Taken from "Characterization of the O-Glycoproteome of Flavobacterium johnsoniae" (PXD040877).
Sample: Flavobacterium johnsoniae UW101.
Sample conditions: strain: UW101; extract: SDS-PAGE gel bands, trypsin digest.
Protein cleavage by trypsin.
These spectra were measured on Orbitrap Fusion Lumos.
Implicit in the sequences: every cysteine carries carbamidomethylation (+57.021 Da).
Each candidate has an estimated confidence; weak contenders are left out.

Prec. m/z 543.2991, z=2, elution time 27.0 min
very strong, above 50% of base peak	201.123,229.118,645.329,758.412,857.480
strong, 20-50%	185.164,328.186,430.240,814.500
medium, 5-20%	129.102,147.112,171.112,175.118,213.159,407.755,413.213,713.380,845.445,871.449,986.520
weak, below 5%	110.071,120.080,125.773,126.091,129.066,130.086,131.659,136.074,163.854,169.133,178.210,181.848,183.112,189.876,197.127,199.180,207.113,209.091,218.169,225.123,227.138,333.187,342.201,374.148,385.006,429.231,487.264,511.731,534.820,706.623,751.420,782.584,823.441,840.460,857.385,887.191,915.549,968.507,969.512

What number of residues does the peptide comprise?
Length: 10 residues.

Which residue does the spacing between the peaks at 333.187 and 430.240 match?
Between the peaks lies a gap of 97.053, matching proline (P), for which the residue mass is 97.053.

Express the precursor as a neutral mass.
It comes to 1084.584 Da, via (m/z − 1.00728) × 2.

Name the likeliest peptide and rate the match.
VEVITNPSAR, high

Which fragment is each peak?
175.118 [y1 +R] | 333.187 [y3 +SA] | 430.240 [y4 +P] | 645.329 [y6 +TN] | 758.412 [y7 +I] | 857.480 [y8 +V] | 986.520 [y9 +E] | 229.118 [b2 +VE] | 328.186 [b3 +V] | 413.213 [y4-NH3] | 968.507 [y9-H2O] | 201.123 [a2] | 185.164 [VI-CO internal] | 213.159 [VI internal] | 342.201 [EVI internal] | 969.512 [y9-H2O 13C]

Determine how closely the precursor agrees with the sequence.
The theoretical value, m/z 543.3011, yields a relative error of -3.7 ppm.